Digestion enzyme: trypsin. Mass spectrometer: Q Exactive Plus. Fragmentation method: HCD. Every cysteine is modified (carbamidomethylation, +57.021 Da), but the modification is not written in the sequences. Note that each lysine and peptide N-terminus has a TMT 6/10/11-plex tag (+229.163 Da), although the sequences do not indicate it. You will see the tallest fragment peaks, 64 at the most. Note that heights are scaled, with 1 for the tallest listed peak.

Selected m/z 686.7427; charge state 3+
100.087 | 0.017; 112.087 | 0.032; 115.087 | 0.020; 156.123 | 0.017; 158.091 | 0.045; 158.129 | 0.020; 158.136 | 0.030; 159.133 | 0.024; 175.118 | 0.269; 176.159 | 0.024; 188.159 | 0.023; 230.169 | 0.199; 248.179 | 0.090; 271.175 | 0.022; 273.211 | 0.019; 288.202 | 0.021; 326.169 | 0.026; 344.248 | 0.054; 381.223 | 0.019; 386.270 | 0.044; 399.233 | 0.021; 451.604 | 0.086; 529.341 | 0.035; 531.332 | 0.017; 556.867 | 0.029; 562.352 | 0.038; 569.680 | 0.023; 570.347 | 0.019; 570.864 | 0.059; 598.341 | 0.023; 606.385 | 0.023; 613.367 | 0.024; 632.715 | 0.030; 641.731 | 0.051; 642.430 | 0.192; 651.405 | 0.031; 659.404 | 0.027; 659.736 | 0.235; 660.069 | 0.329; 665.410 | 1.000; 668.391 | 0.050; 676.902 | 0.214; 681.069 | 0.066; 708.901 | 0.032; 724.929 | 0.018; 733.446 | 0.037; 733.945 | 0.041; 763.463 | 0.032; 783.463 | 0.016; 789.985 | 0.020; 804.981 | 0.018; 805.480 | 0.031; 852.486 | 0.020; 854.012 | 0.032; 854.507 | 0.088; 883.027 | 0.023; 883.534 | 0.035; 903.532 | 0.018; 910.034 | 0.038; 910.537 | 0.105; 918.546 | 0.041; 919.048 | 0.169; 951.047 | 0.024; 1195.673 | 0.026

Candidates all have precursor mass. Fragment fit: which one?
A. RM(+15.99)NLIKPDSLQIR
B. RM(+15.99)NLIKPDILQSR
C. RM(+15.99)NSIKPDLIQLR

C fits best. A count of matched b and y ions gives 5 for A, 3 for B and 9 for C.

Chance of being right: 99%
Ion assignments:
mz,ion
112.087,imm R-NH3
158.091,y1-NH3
175.118,y1
230.169,whole tag
271.175,y2-NH3
288.202,y2
386.270,b1
399.233,y3-NH3
529.341,y4
606.385,y8(2+)
642.430,y5
665.410,p-CH4SO(3+)
681.069,p-NH3(3+)
708.901,b8(2+)
763.463,y11(2+)
783.463,b5-CH4SO
854.507,y7